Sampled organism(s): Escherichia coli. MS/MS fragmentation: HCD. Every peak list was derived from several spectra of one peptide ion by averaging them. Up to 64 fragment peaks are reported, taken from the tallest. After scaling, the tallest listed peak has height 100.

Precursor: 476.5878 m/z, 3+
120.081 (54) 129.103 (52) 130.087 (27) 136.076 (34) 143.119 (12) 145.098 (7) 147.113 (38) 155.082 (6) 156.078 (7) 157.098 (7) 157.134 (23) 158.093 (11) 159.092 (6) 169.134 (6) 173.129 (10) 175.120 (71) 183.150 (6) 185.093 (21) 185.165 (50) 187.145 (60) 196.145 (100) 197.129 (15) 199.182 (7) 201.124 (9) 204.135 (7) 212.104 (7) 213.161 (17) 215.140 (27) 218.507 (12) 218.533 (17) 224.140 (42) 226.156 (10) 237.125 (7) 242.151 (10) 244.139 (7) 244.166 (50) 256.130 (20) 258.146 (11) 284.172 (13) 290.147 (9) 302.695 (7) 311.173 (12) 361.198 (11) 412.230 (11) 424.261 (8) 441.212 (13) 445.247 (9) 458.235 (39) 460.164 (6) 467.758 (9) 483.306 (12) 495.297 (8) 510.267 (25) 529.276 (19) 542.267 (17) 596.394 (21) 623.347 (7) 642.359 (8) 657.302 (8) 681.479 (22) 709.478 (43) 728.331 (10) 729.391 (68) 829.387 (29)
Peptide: LVTTAITADTEHR (near certain)
Molecular formula: C60H102N18O22
Share of listed intensity explained: 18%
Order not fixed by the main ion series: L1-V2, T3-I6, E11-H12
Fragment assignments: y1 (175.120); y3 (441.212); y4 (542.267); y5 (657.302); y6 (728.331); y7 (829.387); b2 (213.161); y1-NH3 (158.093); y3-H2O++ (212.104); a2 (185.165)